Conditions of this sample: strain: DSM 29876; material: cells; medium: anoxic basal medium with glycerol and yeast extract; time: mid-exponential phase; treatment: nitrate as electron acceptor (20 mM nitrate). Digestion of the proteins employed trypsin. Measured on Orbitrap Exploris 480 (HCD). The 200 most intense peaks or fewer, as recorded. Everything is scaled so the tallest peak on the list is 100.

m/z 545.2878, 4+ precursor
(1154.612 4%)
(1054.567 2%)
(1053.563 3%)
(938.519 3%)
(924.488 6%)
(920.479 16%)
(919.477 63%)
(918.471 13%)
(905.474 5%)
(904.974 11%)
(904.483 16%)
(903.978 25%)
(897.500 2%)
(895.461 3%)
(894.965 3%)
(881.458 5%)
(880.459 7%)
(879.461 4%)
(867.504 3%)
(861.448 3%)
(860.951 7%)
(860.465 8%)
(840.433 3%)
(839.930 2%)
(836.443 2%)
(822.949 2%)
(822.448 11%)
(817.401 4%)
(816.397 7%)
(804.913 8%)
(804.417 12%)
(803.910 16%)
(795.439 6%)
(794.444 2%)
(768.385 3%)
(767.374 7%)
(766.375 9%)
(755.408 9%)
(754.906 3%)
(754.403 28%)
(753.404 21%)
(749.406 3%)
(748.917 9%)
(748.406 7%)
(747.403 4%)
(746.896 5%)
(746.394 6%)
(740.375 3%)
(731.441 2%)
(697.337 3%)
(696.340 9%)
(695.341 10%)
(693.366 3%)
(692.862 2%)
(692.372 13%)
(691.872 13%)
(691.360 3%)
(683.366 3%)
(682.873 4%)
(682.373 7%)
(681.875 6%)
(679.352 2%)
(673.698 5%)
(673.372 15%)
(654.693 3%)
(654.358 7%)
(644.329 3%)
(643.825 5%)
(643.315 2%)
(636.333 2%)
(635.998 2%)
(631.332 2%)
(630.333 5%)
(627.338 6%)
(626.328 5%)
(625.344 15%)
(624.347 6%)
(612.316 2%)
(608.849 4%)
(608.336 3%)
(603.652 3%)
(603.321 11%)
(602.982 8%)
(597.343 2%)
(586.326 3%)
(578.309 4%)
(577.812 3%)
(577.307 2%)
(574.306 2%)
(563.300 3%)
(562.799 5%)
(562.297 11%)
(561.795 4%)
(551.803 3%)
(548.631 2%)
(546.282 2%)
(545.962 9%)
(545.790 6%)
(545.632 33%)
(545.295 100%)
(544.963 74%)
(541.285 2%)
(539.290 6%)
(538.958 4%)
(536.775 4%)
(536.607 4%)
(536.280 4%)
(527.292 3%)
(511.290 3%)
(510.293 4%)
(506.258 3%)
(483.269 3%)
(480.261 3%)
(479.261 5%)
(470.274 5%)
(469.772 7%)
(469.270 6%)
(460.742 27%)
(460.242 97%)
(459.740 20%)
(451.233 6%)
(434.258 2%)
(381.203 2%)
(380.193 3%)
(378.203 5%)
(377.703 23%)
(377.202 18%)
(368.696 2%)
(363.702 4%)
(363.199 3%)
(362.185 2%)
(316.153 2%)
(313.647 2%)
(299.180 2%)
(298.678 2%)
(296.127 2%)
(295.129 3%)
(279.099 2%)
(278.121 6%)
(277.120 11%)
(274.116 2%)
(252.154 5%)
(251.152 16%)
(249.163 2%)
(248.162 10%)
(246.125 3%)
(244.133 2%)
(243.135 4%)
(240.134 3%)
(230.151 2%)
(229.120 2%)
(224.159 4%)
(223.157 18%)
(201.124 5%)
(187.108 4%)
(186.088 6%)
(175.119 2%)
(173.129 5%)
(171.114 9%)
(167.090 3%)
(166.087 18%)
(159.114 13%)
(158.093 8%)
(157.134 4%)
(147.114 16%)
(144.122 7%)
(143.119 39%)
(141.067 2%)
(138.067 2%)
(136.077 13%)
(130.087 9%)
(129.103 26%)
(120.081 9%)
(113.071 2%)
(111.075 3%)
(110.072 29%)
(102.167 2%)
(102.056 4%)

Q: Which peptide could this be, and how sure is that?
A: NASVSLDEFLQKEEERRK [99%]

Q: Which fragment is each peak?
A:
* 129.103 = y1-H2O+
* 903.978 = y14++
* 147.114 = y1+
* 904.483 = y14++ iso1
* 803.910 = y12++
* 673.372 = y10-NH3++
* 804.417 = y12++ iso1
* 603.321 = y14+++ iso1
* 120.081 = imm. F
* 130.087 = y1-NH3+
* 860.465 = y13++
* 602.982 = y14+++
* 158.093 = a2+
* 804.913 = y12++ iso2
* 682.373 = y10++ iso1
* 186.088 = b2+
* 681.875 = y10++
* 746.394 = y11++
* 746.896 = y11++ iso1
* 479.261 = y7-NH3++
* 102.056 = imm. E
* 682.873 = y10++ iso2
* 536.280 = y12+++
* 747.403 = y11++ iso2
* 608.336 = y9++
* 894.965 = y14-H2O++
* 551.803 = y8++
* 603.652 = y14+++ iso2
* 895.461 = y14-H2O++ iso1
* 636.333 = y15+++ iso1
* 635.998 = y15+++
Likely interfering peptide: HIEVTDALKDYVTK, charge 3, m/z 544.63; its peaks: y2+ 248.162, b2+ 251.152, b3+ 380.193, y4+ 510.293, b6+ 695.341, b7+ 766.375, b8+ 879.461